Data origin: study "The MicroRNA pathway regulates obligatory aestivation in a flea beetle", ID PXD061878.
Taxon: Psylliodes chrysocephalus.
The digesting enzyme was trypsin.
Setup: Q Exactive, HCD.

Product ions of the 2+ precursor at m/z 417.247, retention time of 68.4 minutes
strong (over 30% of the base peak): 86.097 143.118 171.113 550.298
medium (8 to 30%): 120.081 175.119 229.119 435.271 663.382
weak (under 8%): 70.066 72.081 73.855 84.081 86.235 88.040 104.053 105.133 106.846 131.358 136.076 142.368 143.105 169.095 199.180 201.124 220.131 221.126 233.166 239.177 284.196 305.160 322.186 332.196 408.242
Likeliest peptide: GLLDIFR (confidence 90%); else GLLDLFR (confidence 10%)
The I/L forms fit the peaks equally well.
Molecular formula: C39H64N10O10; Calculated monoisotopic mass: 832.4807 Da; Intensity explained: 89%; Bonds covered: 5 of 6; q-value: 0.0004
Matched peaks, assuming the first:
Imm-L/I 86.097
Imm-D 88.040
Imm-F 120.081
a2 143.118
b2 171.113
y1 175.119
int(LD-CO) 201.124
int(LD) 229.119
b3 284.196
y2-NH3 305.160
y2 322.186
y5++ 332.196
precursor-H2O++ 408.242
y3 435.271
y4 550.298
y5 663.382